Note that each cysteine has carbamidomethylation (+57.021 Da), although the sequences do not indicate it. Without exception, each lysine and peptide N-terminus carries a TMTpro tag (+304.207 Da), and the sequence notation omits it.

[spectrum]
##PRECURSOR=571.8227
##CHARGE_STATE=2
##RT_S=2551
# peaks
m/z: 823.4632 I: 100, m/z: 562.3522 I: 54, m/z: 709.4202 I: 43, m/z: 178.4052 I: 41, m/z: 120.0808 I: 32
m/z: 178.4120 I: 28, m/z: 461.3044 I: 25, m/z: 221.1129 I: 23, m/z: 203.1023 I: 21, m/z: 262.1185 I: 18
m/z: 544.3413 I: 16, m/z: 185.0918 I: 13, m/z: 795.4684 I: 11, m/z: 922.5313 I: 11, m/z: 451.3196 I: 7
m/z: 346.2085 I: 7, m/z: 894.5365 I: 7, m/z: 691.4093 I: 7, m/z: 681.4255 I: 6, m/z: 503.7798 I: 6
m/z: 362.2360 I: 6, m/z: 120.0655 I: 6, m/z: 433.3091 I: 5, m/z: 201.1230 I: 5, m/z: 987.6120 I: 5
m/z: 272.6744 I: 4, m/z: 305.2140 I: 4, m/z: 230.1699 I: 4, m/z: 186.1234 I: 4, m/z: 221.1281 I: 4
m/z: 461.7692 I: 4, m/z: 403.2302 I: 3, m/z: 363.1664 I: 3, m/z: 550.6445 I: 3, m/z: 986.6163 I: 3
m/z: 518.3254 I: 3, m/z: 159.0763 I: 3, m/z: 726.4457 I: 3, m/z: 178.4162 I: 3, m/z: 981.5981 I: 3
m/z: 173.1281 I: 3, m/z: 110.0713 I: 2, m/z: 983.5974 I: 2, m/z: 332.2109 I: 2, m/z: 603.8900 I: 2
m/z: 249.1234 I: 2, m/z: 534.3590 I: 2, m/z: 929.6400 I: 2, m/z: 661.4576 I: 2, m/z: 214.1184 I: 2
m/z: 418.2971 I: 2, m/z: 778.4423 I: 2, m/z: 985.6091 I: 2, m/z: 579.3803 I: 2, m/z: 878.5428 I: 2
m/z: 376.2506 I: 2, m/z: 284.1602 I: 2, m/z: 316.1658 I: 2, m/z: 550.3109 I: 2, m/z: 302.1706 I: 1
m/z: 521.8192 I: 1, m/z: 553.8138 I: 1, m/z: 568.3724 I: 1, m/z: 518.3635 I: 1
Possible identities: {"GVTFNVTT": "99%"}
Elemental formula: C45[13C]7H84N10[15N]2O16 | Theoretical neutral mass: 1141.6304 Da | Backbone bonds with an ion: 7 of 7 | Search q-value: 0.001 | From protein: Chloride intracellular channel protein 1 (CLIC1, O00299) | Location: 38-45 | Termini: one end was not made by the enzyme | Order not fixed by the main ion series: none
Fragment assignments:
b5 823.4632
b3 562.3522
b4 709.4202
imm F 120.0808
b2 461.3044
y2 221.1129
y2-H2O 203.1023
internal-FN 262.1185
b3-H2O 544.3413
a5 795.4684
b6 922.5313
a6 894.5365
b4-H2O 691.4093
a4 681.4255
b1 362.2360
y1 120.0655
a2 433.3091
internal-VT 201.1230
whole tag 305.2140
internal-NV-CO 186.1234
internal-TF-CO 221.1281
internal-TFN 363.1664
internal-VT-CO 173.1281
internal-TF 249.1234
a3 534.3590
internal-NV 214.1184
y3-H2O 302.1706

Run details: Origin (species): Homo sapiens. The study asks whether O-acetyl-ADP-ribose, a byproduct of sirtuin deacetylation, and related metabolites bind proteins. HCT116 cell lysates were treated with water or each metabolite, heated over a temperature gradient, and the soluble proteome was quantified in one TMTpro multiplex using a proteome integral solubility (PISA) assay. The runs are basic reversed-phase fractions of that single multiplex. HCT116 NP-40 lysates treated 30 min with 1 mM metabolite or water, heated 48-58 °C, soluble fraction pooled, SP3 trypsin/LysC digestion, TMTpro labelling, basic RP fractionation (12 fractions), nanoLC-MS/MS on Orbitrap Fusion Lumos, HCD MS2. Protease: trypsin. How were the spectra acquired? On Orbitrap Fusion Lumos, using HCD.